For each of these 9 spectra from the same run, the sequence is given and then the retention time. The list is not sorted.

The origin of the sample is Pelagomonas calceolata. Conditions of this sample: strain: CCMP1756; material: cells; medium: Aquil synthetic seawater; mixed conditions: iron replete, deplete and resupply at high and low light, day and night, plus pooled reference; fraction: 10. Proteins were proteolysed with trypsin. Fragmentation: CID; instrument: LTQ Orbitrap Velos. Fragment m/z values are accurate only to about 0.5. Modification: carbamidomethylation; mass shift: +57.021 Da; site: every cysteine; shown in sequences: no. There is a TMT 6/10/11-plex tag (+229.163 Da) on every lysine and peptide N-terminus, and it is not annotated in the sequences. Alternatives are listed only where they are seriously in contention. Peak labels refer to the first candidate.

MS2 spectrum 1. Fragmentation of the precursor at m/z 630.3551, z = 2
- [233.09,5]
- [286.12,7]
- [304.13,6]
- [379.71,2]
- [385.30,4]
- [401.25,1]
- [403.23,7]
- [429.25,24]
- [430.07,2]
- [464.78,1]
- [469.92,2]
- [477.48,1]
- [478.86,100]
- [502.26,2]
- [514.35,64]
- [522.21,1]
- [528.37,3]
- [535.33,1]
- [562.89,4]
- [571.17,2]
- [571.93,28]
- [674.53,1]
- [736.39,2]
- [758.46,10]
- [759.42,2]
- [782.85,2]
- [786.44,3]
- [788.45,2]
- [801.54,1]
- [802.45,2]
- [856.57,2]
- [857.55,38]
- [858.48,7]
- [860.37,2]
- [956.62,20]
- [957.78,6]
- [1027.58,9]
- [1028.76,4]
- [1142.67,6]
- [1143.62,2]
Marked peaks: b6 at 857.55, b7 at 956.62, b5 at 758.46, b8 at 1027.58, y3-18 at 286.12, b6 iso1 at 858.48, y4 at 403.23, b9 at 1142.67, b7 iso1 at 957.78, y3 at 304.13, y2 at 233.09, y4-18 at 385.30, b8 iso1 at 1028.76, b3 at 528.37, b9 iso1 at 1143.62, b5 iso1 at 759.42, y5 at 502.26
Peptide call: GLQTEVVADV
Estimated probability: 0.99
Not ruled out: none
tR = 62.0 min

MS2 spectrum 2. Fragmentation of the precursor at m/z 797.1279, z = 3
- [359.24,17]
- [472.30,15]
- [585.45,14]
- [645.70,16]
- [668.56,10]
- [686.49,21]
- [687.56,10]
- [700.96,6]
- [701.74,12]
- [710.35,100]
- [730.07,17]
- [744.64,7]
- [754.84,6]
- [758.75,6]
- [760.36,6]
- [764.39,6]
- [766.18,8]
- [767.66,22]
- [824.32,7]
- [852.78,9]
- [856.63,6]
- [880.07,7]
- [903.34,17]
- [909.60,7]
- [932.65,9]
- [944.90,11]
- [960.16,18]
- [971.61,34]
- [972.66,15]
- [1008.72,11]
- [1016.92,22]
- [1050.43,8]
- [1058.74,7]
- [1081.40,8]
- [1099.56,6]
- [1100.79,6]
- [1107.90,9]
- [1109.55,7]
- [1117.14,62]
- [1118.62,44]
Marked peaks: y10(2+) at 710.35, b7 at 971.61, y11(2+) at 767.66, b4 at 686.49, b1 at 359.24, y14(2+) at 903.34, y9(2+) at 645.70, b7 iso1 at 972.66, b2 at 472.30, b3 at 585.45, b4-18 at 668.56, b4 iso1 at 687.56, y13(2+) at 852.78, y8 at 932.65, b12(2+) at 880.07, y6 at 744.64, b15(2+) at 1058.74, b8 at 1100.79, y10-18(2+) at 700.96, b6 at 856.63
Peptide call: ELLTVADEKSTLQQTVR
Estimated probability: 0.99
Not ruled out: none
tR = 60.5 min

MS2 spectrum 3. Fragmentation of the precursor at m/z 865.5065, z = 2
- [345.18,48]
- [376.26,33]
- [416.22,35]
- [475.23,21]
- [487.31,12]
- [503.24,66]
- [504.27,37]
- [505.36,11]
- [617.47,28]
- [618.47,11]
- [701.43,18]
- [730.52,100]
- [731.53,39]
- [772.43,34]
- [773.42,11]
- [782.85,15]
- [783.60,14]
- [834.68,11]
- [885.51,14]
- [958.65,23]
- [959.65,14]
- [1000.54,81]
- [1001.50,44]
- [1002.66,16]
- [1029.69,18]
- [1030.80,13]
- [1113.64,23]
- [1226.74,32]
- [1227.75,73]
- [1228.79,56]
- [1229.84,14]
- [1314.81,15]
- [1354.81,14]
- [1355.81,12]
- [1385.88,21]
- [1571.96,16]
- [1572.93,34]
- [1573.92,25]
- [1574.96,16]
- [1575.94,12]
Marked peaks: y4 at 730.52, b8 at 1000.54, y9 at 1227.75, b3 at 503.24, y9 iso1 at 1228.79, b1 at 345.18, b8 iso1 at 1001.50, y4 iso1 at 731.53, b2 at 416.22, b6 at 772.43, y1 at 376.26, b10 at 1226.74, y3 at 617.47, b9 at 1113.64, y6 at 958.65, y11 at 1385.88, a3 at 475.23, y7 at 1029.69, b5 at 701.43, y10 at 1314.81, b11 at 1354.81, y6 iso1 at 959.65, b7 at 885.51, y7 iso1 at 1030.80, b11 iso1 at 1355.81, y2-17 at 487.31, y3 iso1 at 618.47, b6 iso1 at 773.42
Peptide call: DASPTALDLLQK
Estimated probability: 0.99
Not ruled out: none
tR = 64.2 min

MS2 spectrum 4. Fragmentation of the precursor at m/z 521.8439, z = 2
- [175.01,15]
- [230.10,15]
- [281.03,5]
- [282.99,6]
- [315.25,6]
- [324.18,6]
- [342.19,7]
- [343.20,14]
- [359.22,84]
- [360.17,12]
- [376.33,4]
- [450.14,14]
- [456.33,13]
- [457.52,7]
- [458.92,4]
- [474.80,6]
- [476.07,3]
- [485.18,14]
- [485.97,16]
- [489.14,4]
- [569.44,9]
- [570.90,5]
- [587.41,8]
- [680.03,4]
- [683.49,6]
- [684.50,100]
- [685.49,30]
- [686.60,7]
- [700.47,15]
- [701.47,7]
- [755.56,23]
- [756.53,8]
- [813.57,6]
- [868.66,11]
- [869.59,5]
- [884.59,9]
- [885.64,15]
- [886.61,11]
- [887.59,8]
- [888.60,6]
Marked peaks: b4 at 684.50, y3 at 359.22, b4 iso1 at 685.49, b5 at 755.56, y1 at 175.01, y6 at 700.47, b1 at 343.20, b2 at 456.33, y3 iso1 at 360.17, b6 at 868.66, b3 at 569.44, y5 at 587.41, b5 iso1 at 756.53, y3-17 at 342.19, y6 iso1 at 701.47, y6-17 at 683.49, a1 at 315.25, b6 iso1 at 869.59
Peptide call: LLLDALR
Estimated probability: 0.98
Not ruled out: none
tR = 68.6 min

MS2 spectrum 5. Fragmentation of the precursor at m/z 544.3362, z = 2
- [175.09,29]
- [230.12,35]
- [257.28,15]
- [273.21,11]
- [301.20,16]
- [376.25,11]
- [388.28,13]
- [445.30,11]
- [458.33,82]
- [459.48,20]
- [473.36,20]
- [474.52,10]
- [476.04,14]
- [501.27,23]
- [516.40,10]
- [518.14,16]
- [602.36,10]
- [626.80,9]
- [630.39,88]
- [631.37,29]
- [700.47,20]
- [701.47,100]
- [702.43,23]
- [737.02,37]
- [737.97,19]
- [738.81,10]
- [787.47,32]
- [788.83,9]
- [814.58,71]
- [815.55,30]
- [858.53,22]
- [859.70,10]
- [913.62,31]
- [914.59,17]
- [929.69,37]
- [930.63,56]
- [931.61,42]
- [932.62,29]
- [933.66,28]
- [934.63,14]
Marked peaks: b5 at 701.47, b4 at 630.39, y4 at 458.33, b6 at 814.58, y4(2+) at 230.12, y7 at 787.47, b7 at 913.62, b6 iso1 at 815.55, b4 iso1 at 631.37, y1 at 175.09, b3 at 501.27, b5 iso1 at 702.43, y4 iso1 at 459.48, a3 at 473.36, y6 at 700.47, b7 iso1 at 914.59, b1 at 301.20, y2-17 at 257.28, b2 at 388.28, a1 at 273.21, a4 at 602.36
Peptide call: ASLEAIVR
Estimated probability: 0.99
Not ruled out: none
tR = 54.5 min

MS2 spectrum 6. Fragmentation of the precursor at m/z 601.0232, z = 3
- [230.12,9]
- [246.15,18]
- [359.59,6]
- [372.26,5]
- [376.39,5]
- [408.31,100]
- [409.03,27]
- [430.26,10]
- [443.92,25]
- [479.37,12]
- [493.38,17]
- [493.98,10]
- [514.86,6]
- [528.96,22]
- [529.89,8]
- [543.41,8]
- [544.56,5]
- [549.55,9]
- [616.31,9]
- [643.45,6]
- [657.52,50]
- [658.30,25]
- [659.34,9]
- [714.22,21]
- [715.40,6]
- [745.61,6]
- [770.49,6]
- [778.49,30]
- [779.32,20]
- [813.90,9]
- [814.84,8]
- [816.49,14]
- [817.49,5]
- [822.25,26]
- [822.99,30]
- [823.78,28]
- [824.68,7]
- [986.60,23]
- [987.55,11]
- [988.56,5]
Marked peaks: b3(2+) at 408.31, b8(2+) at 657.52, b10(2+) at 778.49, y7(2+) at 409.03, b4(2+) at 443.92, y9 at 986.60, b6(2+) at 528.96, b9(2+) at 714.22, y2 at 246.15, b5(2+) at 493.38, y7 at 816.49, y9 iso1 at 987.55, y9(2+) at 493.98, y5 at 616.31, b11(2+) at 813.90, y6 at 745.61, y7 iso1 at 817.49
Peptide call: KLDAVAEQLEAR
Estimated probability: 0.99
Not ruled out: none
tR = 57.3 min

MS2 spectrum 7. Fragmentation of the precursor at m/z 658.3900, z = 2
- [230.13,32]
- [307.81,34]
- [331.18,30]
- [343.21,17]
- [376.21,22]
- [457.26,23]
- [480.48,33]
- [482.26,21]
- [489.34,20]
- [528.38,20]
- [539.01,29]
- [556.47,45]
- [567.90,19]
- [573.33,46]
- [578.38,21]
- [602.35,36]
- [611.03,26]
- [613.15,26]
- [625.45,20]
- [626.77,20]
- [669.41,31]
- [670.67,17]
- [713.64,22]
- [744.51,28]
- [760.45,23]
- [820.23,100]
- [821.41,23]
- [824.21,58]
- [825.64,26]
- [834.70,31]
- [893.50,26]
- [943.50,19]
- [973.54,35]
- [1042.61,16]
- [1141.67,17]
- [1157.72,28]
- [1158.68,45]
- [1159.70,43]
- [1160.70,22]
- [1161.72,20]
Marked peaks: b3 at 556.47, y8 at 973.54, b4 at 669.41, b2 at 457.26, y6 at 760.45, a3 at 528.38, b6 at 943.50, b1 at 343.21, b8 at 1141.67, b7 at 1042.61
Peptide call: LNVLCNVVR
Estimated probability: 0.99
Not ruled out: none
tR = 62.2 min

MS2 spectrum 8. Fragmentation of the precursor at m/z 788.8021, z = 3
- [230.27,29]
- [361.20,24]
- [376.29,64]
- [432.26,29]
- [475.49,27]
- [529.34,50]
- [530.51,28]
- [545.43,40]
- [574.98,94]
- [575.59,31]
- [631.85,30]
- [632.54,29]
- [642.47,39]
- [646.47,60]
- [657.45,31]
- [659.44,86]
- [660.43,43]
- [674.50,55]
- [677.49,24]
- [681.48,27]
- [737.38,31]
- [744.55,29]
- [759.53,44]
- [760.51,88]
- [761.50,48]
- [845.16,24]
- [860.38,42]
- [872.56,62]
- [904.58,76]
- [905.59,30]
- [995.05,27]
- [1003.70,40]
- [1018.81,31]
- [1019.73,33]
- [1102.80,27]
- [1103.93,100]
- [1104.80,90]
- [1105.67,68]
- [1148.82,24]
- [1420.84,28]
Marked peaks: y6(2+) at 574.98, y1 at 376.29, b6 at 872.56, b4 at 646.47, b5 at 759.53, y11(2+) at 860.38, b7 at 1003.70, y14(2+) at 1018.81, b10(2+) at 657.45, y7(2+) at 631.85, b14(2+) at 995.05, b8 at 1102.80, y8(2+) at 681.48, y6 at 1148.82
Peptide call: VTTDLLMVNPNKGFK
Estimated probability: 0.99
Not ruled out: none
tR = 63.9 min

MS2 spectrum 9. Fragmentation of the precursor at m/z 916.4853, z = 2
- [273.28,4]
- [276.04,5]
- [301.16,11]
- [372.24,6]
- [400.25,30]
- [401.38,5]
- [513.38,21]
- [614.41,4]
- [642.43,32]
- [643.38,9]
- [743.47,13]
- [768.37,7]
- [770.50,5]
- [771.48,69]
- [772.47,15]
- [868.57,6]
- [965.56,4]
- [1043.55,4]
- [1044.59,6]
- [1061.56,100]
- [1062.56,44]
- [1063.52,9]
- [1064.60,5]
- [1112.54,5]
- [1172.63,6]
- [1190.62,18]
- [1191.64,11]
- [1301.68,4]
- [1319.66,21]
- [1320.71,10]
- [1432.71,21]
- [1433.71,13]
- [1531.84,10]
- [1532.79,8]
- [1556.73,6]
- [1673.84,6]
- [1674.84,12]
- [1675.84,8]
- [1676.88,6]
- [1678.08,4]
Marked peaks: y9 at 1061.56, b5 at 771.48, y9 iso1 at 1062.56, b4 at 642.43, b2 at 400.25, y12 at 1432.71, b3 at 513.38, y11 at 1319.66, y10 at 1190.62, b5 iso1 at 772.47, a5 at 743.47, y12 iso1 at 1433.71, b1 at 301.16, y10 iso1 at 1191.64, y13 at 1531.84, y11 iso1 at 1320.71, b4 iso1 at 643.38, y13 iso1 at 1532.79, y6 at 768.37, y9-17 at 1044.59, y10-18 at 1172.63, b6 at 868.57, a2 at 372.24, b12 at 1556.73, b2 iso1 at 401.38, b8 at 1064.60, a4 at 614.41, y9-18 at 1043.55, y11-18 at 1301.68, a1 at 273.28, b7 at 965.56
Peptide call: AVIEEPPVSFEETR
Estimated probability: 0.99
Not ruled out: none
tR = 58.7 min